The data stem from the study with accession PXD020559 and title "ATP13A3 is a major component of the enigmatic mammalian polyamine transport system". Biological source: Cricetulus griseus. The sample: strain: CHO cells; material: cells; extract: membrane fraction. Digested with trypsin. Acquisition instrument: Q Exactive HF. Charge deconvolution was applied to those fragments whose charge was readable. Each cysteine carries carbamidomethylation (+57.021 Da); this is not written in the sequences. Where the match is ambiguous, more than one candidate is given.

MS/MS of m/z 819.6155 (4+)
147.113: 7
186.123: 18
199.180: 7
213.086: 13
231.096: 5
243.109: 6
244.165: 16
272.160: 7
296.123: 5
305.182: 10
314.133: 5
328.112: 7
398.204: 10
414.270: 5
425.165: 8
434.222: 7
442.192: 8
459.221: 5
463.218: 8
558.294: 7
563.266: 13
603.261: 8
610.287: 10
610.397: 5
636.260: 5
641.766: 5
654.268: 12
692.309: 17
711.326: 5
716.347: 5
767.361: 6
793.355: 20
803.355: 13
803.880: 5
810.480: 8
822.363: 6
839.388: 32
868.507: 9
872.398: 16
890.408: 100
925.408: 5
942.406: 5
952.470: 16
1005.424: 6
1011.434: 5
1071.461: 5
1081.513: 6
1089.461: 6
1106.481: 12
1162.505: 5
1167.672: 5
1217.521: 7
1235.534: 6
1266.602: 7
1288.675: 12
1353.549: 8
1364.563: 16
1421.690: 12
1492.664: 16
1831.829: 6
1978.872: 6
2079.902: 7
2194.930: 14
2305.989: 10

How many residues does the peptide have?
Residues: 29.

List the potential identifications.
1. GKPDPDTQIEDTEEDIKEETDPTEEESAK - 0.99

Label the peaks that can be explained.
mz,ion
147.113,y1+
305.182,y3+
434.222,y4+
563.266,y5+
692.309,y6+
793.355,y7+
890.408,y8+
1005.424,y9+
1106.481,y10+
1235.534,y11+
1364.563,y12+
1492.664,y13+
925.408,y16++
1978.872,y17+
2079.902,y18+
2194.930,y19+
186.123,b2+
398.204,b4+
610.287,b6+
711.326,b7+
839.388,b8+
952.470,b9+
1081.513,b10+
872.398,y8-H2O+
1089.461,y10-NH3+
1217.521,y11-H2O+
822.363,b8-NH3+
213.086,int. PD
231.096,int. TE
296.123,int. PDT-H2O
314.133,int. PDT
328.112,int. DPD
425.165,int. PDPD
442.192,int. PDTQ
654.268,int. PDPDTQ